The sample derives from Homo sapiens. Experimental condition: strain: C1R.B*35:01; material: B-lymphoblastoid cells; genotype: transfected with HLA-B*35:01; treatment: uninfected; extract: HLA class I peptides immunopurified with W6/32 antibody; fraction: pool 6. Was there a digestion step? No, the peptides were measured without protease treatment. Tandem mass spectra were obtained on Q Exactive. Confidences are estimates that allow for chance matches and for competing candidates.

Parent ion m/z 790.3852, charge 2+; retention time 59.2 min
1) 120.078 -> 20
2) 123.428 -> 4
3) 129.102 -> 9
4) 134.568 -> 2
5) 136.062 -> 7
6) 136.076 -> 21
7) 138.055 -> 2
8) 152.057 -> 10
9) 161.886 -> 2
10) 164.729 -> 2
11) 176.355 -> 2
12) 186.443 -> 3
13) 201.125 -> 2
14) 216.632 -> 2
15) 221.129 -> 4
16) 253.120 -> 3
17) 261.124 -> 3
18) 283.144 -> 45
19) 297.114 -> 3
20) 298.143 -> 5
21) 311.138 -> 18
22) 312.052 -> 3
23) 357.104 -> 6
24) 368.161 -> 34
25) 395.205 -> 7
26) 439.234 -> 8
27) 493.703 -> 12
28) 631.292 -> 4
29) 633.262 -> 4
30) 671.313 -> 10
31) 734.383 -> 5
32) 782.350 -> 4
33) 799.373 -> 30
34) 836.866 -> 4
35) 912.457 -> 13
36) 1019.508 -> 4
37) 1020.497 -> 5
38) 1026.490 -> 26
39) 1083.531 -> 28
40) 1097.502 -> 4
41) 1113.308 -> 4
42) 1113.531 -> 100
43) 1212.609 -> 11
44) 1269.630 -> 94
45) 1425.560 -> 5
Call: FYGVSNLQEFRYG 99%
Molecular formula: C74H102N18O21 | Calculated mass: 1578.7467 Da | Precursor mass error: +5.8 ppm | Cleavages seen: 8 of 12 | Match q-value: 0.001 | Protein match: Adiponectin receptor protein 1 (ADIPOR1, Q96A54) | Protein's organism: Homo sapiens
Marked peaks:
120.078: Imm-F
136.076: Imm-Y
283.144: a2
311.138: b2
368.161: b3
395.205: y3
671.313: y5
782.350: y6-NH3
799.373: y6
912.457: y7
1026.490: y8
1113.531: y9
1212.609: y10
1269.630: y11